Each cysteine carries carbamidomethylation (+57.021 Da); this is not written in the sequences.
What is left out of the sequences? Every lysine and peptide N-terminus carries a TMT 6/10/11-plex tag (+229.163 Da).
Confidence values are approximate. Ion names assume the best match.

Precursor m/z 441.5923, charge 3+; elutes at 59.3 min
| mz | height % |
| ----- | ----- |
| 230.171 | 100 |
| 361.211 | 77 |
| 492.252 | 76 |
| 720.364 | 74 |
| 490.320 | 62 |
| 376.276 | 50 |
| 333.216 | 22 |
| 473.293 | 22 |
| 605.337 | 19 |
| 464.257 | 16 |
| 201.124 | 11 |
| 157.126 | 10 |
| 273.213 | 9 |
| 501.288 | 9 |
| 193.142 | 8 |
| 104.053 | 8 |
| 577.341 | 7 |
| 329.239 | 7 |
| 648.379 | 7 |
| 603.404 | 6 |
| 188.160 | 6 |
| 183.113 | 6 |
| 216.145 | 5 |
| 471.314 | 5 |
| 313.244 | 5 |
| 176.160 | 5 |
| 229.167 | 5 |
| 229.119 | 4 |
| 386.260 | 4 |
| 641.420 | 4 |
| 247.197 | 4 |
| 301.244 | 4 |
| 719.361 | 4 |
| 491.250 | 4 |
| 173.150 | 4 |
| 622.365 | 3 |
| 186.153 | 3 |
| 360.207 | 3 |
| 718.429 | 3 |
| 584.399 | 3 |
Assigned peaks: 376.276 -> y1, 490.320 -> y2, 603.404 -> y3, 718.429 -> y4, 361.211 -> b1, 492.252 -> b2, 605.337 -> b3, 720.364 -> b4, 473.293 -> y2-NH3, 333.216 -> a1, 464.257 -> a2, 577.341 -> a3, 201.124 -> LD-CO internal, 229.119 -> LD internal, 104.053 -> imm(M), 230.171 -> intact tag
ID: MMLDLNK - 99%
Modified residues: only the fixed ones | Molecular formula: C52[13C]8H105N11[15N]2O15S2 | Error: +3.6 ppm | Explained intensity: 82% | Cleavages seen: 6 of 6 | From protein: Trifunctional enzyme subunit beta, mitochondrial (Hadhb, Q99JY0) | Protein positions: 183-189 | Precursor neutral mass: 1321.755 Da | Residues the ladder does not order: none

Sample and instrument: The sample was prepared from Mus musculus. Recorded for this sample: material: skeletal muscle. Protease used: trypsin. The measurements were made on Q Exactive HF.